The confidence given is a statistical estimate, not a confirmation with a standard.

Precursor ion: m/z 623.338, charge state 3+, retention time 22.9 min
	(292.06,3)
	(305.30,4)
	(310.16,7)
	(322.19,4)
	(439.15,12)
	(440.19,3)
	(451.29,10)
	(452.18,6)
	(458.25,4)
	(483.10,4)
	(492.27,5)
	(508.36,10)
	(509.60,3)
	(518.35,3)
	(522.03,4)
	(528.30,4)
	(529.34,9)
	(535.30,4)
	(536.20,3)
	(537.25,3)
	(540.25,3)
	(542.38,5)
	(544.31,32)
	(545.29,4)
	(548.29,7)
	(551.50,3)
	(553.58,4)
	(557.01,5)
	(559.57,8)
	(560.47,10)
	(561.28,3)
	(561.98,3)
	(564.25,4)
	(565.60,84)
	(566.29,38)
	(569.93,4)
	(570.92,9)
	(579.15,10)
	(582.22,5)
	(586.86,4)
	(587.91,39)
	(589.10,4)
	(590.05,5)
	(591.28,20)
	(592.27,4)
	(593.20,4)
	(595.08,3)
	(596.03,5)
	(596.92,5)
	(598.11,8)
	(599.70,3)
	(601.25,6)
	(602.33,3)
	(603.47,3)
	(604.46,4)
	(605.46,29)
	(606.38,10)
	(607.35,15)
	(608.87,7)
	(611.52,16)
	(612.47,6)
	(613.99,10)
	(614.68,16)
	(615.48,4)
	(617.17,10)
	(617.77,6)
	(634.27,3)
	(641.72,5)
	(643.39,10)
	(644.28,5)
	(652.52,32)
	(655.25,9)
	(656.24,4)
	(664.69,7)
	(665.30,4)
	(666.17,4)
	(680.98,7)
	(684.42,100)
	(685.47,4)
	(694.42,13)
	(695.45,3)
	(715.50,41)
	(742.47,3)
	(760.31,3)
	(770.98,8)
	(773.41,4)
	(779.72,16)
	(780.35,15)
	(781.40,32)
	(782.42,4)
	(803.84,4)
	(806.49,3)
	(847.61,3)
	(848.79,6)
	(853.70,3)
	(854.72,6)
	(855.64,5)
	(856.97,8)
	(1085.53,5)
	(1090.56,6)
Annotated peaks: y1 +K(tmtpro) = 451.29, y2 +G = 508.36, y4 +EG = 694.42, y5 +S = 781.40, y6^2 +K(tmtpro) = 607.35, y8^2 +TD = 715.50, y9^2 +E = 780.35, y10^3 +H = 566.29, b3 +TAH = 310.16, b4 +E = 439.15, b5 +T = 540.25, b6 +D = 655.25, b7^2 +K(tmtpro) = 544.31, b8^2 +S = 587.91, b9^2 +E = 652.52, y9-H2O^2 = 770.98, b9-H2O^2 = 643.39, b4 13C = 440.19, b6 13C = 656.24, y4 13C = 695.45, y5 13C = 782.42
Putative peptide: TAHETDK(tmtpro)SEGGK(tmtpro)
Estimated probability: 99%
PTMs: a TMTpro tag on K7 and a TMTpro tag on K12; Chemical formula: C66[13C]14H132N18[15N]4O28; Monoisotopic mass: 1866.9933 Da; Cleavages seen: 10 of 11; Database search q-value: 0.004; From protein: Chromobox protein homolog 1 (CBX1, P83916); Protein's organism: Homo sapiens

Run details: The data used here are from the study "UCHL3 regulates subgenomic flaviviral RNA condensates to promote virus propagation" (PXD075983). The sample was prepared from Homo sapiens. Sample conditions: strain: HEK293; material: streptavidin pulldown of cell lysate; extract: biotinylated proteins (BASU proximity labelling, streptavidin enrichment); mixed conditions: ZIKV sfRNA-BoxB or control RNA motif, Zika virus or mock infection. The digest was prepared with trypsin. The instrument was Q Exactive HF, and the fragmentation method was CID. The fragment scans are low resolution (about ±0.5 m/z).